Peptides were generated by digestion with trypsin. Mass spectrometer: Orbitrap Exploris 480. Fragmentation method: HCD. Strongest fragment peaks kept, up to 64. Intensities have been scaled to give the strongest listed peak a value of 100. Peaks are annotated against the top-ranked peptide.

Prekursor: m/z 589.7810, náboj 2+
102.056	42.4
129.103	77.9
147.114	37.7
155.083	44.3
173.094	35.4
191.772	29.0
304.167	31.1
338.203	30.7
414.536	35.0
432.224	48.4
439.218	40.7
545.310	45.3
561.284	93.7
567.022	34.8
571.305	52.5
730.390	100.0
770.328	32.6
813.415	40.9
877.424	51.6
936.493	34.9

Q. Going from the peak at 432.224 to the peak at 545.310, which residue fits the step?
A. With a residue mass of 113.084, leucine or isoleucine (L/I) matches the gap of 113.086.

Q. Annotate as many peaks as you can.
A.
- 304.167: y2+ +ER
- 432.224: y3+ +Q
- 545.310: y4+ +L
- 730.390: y6+ +GQ
- 877.424: y7+ +M(ox)
- 439.218: y7++
- 173.094: b2+ +AT
- 155.083: b2-H2O+
- 102.056: imm(E)

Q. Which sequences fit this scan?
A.
#1 ATEM(ox)GQLQER (near certain, 99%)

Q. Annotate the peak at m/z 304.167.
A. m/z 304.167: y2+, the last 2 residues (ER), charge 1+.

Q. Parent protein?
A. ATP synthase subunit beta (atpD, A0A6N7IV67, Desulfofundulus thermobenzoicus), residues 275 to 284; it is shared, with other genes numbering 1.